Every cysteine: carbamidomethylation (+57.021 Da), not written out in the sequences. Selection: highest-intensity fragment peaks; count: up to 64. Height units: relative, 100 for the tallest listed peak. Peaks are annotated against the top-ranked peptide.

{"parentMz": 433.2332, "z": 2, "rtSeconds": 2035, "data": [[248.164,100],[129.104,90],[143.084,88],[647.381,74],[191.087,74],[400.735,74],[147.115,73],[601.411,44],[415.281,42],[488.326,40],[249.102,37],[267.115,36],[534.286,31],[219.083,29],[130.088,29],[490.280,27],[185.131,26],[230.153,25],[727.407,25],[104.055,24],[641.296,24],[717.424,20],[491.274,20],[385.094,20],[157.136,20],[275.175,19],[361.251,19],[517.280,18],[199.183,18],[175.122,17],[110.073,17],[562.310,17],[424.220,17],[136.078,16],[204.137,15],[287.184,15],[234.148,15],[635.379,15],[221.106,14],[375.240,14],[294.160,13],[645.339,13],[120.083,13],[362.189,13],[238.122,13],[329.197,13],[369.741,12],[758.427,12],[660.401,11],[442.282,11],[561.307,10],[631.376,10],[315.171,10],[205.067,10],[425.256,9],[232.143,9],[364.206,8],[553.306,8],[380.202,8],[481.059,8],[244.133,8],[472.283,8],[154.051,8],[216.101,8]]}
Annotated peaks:
147.12  y(1) +K
234.15  y(2) +S
647.38  y(6)
219.08  b(2) +SM
129.10  y(1)-H2O
130.09  y(1)-NH3
191.09  a(2)
315.17  LSN internal
104.06  imm M
Call: SMLSNVSK
Match probability: 0.85
Other contenders: M[Oxidation]GGIELTK selected as M+1 0.05
Another sequence also explains some of the peaks.
Modified residues: none
Formula: C35H64N10O13S
Error: +16.6 ppm
Intensity explained: 26%
From protein: Cell division protein SepF (sepF, A0AAW9K9C4)
Species: Carnobacterium maltaromaticum
Observed mass: 864.452 Da
Residues whose order the peaks leave open: S1-M2, L3-V6

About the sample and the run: Recorded for this sample: material: bacterial cells; medium: meat simulation medium; time: exponential growth phase. The protein sample was treated with trypsin for digestion. The measurements used Q Exactive HF-X as the mass spectrometer and HCD for fragmentation.